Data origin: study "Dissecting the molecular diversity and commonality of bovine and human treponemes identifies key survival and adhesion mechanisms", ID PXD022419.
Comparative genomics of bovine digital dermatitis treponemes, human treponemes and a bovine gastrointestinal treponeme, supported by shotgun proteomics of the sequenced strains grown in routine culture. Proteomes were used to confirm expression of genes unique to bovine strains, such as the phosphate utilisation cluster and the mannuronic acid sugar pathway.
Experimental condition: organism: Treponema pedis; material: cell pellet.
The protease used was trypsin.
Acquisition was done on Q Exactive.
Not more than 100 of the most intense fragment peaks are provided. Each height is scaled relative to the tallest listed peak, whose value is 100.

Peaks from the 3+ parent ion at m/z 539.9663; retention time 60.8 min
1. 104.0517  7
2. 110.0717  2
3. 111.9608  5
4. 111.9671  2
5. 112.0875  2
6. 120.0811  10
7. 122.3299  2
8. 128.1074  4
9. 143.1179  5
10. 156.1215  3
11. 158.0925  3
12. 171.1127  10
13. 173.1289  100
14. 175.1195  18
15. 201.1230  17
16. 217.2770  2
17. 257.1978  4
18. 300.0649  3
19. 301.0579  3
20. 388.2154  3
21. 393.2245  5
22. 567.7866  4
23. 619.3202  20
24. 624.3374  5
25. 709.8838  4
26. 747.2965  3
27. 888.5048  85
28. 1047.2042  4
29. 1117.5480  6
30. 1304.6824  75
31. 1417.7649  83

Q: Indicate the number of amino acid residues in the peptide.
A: 14 residues long.

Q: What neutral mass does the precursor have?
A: That works out to 1616.877 Da: (m/z − 1.00728) × 3.

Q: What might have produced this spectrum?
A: SIIGLMDLRPEFAR (secure)

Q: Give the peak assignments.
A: 175.1195 y1; 393.2245 y3; 619.3202 y5; 388.2154 y6²⁺; 888.5048 y7; 567.7866 y9²⁺; 624.3374 y10²⁺; 1304.6824 y11; 1417.7649 y12; 201.1230 b2; 158.0925 y1-NH3; 1117.5480 y9-NH3; 173.1289 a2; 143.1179 int(IG-CO); 171.1127 int(IG); 104.0517 imm. M; 112.0875 imm. R-NH3; 120.0811 imm. F